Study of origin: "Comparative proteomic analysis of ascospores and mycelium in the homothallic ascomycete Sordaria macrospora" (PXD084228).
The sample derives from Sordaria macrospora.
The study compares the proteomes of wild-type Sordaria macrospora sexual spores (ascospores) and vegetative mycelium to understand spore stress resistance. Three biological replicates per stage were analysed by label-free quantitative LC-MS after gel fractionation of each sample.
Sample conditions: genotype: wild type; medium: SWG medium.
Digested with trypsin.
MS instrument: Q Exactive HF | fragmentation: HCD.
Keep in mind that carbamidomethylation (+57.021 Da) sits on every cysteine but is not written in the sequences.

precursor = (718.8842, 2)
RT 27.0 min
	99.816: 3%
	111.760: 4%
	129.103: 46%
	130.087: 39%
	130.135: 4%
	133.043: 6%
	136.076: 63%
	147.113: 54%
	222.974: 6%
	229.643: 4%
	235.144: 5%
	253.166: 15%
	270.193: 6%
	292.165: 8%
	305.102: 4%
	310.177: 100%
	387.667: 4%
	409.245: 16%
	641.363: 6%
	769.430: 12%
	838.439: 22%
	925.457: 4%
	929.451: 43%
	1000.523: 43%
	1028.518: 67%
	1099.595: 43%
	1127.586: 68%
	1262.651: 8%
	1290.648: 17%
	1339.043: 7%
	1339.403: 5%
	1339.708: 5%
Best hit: LRLEEAGCVVYK
Posterior probability: 99%
Elemental formula: C63H105N17O19S; Calculated monoisotopic mass: 1435.7493 Da; Explained intensity: 90%; Cleavages seen: 8 of 11; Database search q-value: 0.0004; Taxon: Sordaria macrospora
Peak identities: 147.113 is y(1) | 310.177 is y(2) | 409.245 is y(3) | 925.457 is y(8) | 270.193 is b(2) | 641.363 is b(5) | 769.430 is b(7) | 929.451 is b(8) | 1028.518 is b(9) | 1127.586 is b(10) | 1290.648 is b(11) | 129.103 is y(1)-H2O | 130.087 is y(1)-NH3 | 292.165 is y(2)-H2O | 253.166 is b(2)-NH3 | 1000.523 is a(9) | 1099.595 is a(10) | 1262.651 is a(11) | 133.043 is imm(C(cam)) | 136.076 is imm(Y)